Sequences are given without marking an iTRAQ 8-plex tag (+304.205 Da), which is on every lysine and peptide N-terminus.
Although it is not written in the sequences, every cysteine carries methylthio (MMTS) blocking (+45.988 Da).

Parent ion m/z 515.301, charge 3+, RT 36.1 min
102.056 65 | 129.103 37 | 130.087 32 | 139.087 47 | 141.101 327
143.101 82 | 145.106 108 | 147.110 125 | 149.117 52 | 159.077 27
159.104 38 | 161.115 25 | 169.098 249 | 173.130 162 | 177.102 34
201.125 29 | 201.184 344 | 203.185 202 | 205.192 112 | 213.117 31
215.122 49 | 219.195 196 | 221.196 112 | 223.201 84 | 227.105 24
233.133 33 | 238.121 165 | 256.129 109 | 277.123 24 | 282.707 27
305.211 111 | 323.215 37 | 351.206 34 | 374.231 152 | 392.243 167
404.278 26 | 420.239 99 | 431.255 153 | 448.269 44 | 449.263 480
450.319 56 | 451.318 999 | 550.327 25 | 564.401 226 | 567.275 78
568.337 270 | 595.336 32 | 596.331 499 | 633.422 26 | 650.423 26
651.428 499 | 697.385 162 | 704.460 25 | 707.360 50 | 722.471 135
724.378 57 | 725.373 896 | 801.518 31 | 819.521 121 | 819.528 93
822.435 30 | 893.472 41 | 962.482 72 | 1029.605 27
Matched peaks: y1+ +K at 451.318 | y2+ +L at 564.401 | y2++ at 282.707 | y3+ +S at 651.428 | y4+ +A at 722.471 | y5+ +P at 819.521 | b1+ +S at 392.243 | b2+ +G at 449.263 | b3+ +F at 596.331 | b4+ +E at 725.373 | b5+ +P at 822.435 | b6+ +A at 893.472 | y3-H2O+ at 633.422 | y4-H2O+ at 704.460 | y5-H2O+ at 801.518 | b2-H2O+ at 431.255 | b4-H2O+ at 707.360 | b7-H2O+ at 962.482 | a3+ at 568.337 | a4+ at 697.385 | int(PA-CO) at 141.101 | int(AS) at 159.077 | int(PA) at 169.098 | int(PAS) at 256.129 | E immonium at 102.056 | whole tag at 305.211
Sequences that fit: {"SGFEPASLK": "very strong"}
Elemental formula: C56[13C]14H114N16[15N]2O20; Taxon: Homo sapiens

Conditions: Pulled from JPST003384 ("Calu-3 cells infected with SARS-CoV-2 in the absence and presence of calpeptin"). The sample originates from Homo sapiens. Sample details: strain: Calu-3; material: cells. The proteins underwent trypsin digestion. MS/MS acquired on TripleTOF 5600.